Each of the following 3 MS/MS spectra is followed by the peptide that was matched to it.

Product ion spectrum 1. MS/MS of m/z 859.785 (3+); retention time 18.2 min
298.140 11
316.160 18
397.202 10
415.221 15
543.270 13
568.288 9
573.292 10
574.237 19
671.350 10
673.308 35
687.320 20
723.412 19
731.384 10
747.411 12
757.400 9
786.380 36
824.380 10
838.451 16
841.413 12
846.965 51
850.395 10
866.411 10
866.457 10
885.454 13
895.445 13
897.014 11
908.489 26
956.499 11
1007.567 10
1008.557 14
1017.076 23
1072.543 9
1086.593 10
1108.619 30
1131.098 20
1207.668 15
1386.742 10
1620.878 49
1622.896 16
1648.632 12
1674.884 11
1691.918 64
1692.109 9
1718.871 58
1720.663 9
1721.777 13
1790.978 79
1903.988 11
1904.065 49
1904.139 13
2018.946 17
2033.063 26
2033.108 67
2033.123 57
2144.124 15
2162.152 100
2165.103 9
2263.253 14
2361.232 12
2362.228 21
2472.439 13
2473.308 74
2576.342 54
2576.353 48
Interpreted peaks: b3-H2O = 298.140 | b4-H2O = 397.202 | b4 = 415.221 | b6 = 673.308 | y7 = 723.412 | b7 = 786.380 | b8 = 885.454 | y9 = 908.489 | b9 = 956.499 | y10 = 1007.567 | y20-NH3(2+) = 1008.557 | y11 = 1108.619 | y22(2+) = 1131.098 | y12 = 1207.668 | y16 = 1620.878 | y17-NH3 = 1674.884 | y17 = 1691.918 | y18 = 1790.978 | y19 = 1904.065 | y20 = 2033.108 | y21-H2O = 2144.124 | y21 = 2162.152 | y23 = 2362.228 | prec = 2576.353
Suggested sequence: VDTVEELVAQADVVTVNAPLHAGTK with an M+1 precursor - near certain
Elemental formula: C112H186N30O39 | Measured neutral mass: 2576.333 Da (M+1 peak)

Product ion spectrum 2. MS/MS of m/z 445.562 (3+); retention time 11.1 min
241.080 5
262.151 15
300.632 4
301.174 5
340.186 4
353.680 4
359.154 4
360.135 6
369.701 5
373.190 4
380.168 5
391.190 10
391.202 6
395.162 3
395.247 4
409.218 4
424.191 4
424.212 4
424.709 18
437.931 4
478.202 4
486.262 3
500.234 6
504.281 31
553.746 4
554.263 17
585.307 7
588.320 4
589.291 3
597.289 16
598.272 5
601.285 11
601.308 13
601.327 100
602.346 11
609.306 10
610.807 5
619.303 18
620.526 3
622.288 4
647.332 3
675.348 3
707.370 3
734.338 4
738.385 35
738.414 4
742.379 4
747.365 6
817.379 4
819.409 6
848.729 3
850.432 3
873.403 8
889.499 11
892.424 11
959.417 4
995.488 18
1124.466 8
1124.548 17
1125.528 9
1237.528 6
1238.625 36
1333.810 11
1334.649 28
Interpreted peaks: y2 = 262.151 | y5(2+) = 301.174 | b3 = 340.186 | y6(2+) = 369.701 | y3-H2O = 373.190 | y3 = 391.190 | y4-H2O = 486.262 | internal-LEEQ = 500.234 | y4 = 504.281 | y9-NH3(2+) = 554.263 | b5 = 597.289 | y5 = 601.327 | y10-NH3(2+) = 610.807 | y10(2+) = 619.303 | b6 = 734.338 | y6 = 738.385 | y8 = 995.488 | y9 = 1124.548
Suggested sequence: PLEEQHPLESR - near certain
Elemental formula: C57H91N17O20 | Measured neutral mass: 1333.664 Da

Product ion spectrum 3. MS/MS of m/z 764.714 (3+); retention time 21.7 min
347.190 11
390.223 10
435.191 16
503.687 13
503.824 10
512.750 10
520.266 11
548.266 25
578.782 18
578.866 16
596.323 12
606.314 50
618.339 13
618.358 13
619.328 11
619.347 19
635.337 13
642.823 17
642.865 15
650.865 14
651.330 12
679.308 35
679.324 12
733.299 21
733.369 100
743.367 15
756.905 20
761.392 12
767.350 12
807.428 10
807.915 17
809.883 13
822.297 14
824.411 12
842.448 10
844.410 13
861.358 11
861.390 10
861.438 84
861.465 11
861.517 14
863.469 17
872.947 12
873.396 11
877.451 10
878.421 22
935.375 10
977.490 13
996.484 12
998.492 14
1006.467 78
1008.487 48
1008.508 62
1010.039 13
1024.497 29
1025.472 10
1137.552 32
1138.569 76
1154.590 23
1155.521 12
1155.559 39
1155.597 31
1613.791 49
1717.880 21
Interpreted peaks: b5 = 548.266 | y6 = 618.339 | b6 = 679.308 | y7 = 733.369 | y14(2+) = 807.428 | y8-NH3 = 844.410 | y8 = 861.438 | y15(2+) = 872.947 | a9 = 996.484 | b9-H2O = 1006.467 | y9 = 1008.508 | b9 = 1024.497 | b10 = 1137.552 | y10 = 1155.559 | y14 = 1613.791
Suggested sequence: FEISAMPTFLFFQN[Deamidated]GEVVSK - very likely
Elemental formula: C108H158N22O31S | Measured neutral mass: 2291.120 Da

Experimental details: The proteins had been digested by trypsin. Instrument: autoflex, CID.